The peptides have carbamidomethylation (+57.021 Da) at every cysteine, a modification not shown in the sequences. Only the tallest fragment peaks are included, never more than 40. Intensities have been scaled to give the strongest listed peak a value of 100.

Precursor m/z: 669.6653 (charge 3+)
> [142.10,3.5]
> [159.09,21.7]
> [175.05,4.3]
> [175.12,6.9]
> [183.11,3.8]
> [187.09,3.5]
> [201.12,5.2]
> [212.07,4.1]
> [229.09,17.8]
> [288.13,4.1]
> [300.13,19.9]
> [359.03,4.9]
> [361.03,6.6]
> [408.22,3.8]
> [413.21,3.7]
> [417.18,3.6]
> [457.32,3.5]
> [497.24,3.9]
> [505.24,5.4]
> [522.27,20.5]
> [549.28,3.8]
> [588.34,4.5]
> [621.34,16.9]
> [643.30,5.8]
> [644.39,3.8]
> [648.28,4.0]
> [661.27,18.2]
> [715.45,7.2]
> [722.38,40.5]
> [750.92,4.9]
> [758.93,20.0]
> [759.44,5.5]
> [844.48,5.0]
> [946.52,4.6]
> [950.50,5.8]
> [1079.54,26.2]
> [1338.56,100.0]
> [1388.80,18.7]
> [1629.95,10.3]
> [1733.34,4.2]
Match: NNAITEWVEDITVNNFK
Confidence in the match: high, 99%
Modified residues: none; Monoisotopic mass: 2005.9745 Da; Mass error: -0.2 ppm; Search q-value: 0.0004; Protein's organism: Nematostella vectensis; Measured neutral mass: 2005.974 Da; Order not shown by the fragments: T5-E6, W7-V8, D10-I11, N15-K17
Matched peaks:
* 159.09 = Imm-W
* 183.11 = int. TV-18
* 201.12 = int. TV
* 212.07 = b2-17
* 229.09 = b2
* 300.13 = b3
* 408.22 = y3
* 413.21 = b4
* 417.18 = int. TEW
* 497.24 = b5-17
* 505.24 = y4-17
* 522.27 = y4
* 621.34 = y5
* 643.30 = b6
* 722.38 = y6
* 950.50 = y8
* 1079.54 = y9

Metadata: The material is from Nematostella vectensis. The peptides result from digestion with trypsin. Instrument for these spectra: Q Exactive. Fragments with a clear isotope pattern were recalculated as singly charged ions.